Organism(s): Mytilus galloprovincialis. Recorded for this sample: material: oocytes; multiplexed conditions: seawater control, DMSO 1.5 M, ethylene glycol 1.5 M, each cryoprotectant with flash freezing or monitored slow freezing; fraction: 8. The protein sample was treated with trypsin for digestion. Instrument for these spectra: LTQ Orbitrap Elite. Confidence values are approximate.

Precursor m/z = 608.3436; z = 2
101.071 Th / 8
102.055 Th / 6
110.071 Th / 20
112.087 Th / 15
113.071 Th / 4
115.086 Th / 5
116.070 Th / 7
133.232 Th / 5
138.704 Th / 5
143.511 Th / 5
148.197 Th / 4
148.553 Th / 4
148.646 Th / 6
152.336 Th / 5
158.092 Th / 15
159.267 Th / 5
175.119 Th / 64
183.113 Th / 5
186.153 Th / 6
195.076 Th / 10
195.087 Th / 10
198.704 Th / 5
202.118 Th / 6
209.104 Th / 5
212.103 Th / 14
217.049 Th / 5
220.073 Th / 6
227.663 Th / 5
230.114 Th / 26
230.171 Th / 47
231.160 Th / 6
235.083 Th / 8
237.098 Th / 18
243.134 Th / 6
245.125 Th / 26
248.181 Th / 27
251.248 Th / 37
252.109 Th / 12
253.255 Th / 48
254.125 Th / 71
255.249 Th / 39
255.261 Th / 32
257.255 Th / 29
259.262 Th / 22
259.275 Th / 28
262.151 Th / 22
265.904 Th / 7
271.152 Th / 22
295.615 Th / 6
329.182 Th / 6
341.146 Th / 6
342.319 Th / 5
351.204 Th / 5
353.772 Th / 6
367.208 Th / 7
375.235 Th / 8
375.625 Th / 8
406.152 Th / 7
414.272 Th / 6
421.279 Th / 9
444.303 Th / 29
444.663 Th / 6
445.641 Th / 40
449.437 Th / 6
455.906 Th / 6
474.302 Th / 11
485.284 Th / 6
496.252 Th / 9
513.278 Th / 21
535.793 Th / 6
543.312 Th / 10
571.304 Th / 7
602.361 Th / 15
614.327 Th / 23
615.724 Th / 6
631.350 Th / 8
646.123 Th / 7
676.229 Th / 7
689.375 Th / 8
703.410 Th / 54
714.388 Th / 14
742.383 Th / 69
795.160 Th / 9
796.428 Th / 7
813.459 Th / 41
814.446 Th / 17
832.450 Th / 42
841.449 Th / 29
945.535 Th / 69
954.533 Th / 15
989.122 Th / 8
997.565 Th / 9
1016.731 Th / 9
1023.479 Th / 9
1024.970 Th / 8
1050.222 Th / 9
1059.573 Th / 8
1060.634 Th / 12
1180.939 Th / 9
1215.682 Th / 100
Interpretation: NRLETQVLSR (high)
Mods: none
Chemical formula: C50H90N18O17
Calculated mass: 1214.6731 Da
Intensity explained: 49%
Bonds covered: 8 of 9
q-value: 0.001
Observed mass: 1214.673 Da
Stretches of unproven order: N1-R2
Peaks accounted for: {"1215.682": "precursor", "254.125": "b2-NH3", "742.383": "b6", "945.535": "y8", "175.119": "y1", "703.410": "y6", "832.450": "y7", "813.459": "a7", "841.449": "b7", "245.125": "y2-NH3", "614.327": "b5", "262.151": "y2", "271.152": "b2", "513.278": "b4", "814.446": "y7-H2O", "158.092": "y1-NH3", "602.361": "y5", "954.533": "b8", "112.087": "R-NH3 immonium", "714.388": "a6", "474.302": "y4", "496.252": "b4-NH3", "375.235": "y3", "101.071": "Q immonium", "367.208": "b3-NH3", "329.182": "int(TQV)", "485.284": "a4", "102.055": "E immonium"}